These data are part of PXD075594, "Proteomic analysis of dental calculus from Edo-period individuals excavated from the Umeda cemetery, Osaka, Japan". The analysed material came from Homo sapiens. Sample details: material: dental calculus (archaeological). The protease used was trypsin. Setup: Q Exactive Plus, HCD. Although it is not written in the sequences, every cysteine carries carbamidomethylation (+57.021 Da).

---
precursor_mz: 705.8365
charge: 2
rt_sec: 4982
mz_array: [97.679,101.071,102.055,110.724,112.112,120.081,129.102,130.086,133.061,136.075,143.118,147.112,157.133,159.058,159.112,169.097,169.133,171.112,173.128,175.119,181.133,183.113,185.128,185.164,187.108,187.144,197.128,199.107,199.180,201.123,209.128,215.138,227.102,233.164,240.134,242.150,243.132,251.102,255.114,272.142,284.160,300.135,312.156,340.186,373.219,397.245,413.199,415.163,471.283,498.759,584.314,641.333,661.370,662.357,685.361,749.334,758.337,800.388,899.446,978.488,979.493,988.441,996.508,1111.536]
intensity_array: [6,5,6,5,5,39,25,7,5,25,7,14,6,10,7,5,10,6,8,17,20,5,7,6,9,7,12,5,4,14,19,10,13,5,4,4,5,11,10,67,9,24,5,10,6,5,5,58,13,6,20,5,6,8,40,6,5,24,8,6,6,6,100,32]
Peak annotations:
159.06	a1
169.13	internal PV-CO
171.11	internal TP-CO
175.12	y1
197.13	internal PV
199.11	internal TP
272.14	a2
300.14	b2
312.16	internal DPV
373.22	y3
413.20	internal PVDT
415.16	b3
498.76	y9(2+)
584.31	y5
685.36	y6
800.39	y7
978.49	y9-H2O
979.49	y9-H2O+i
996.51	y9
1111.54	y10
Putative peptide: [Delta:H(2)C(2)]-CLDPVDTPNPTR
Chance of being right: 0.85
Share of listed intensity explained: 53%
Protein: Antileukoproteinase (SLPI, P03973)
Organism: Homo sapiens
Order taken from the database: C1-L2, P4-V5, P8-N9, P10-T11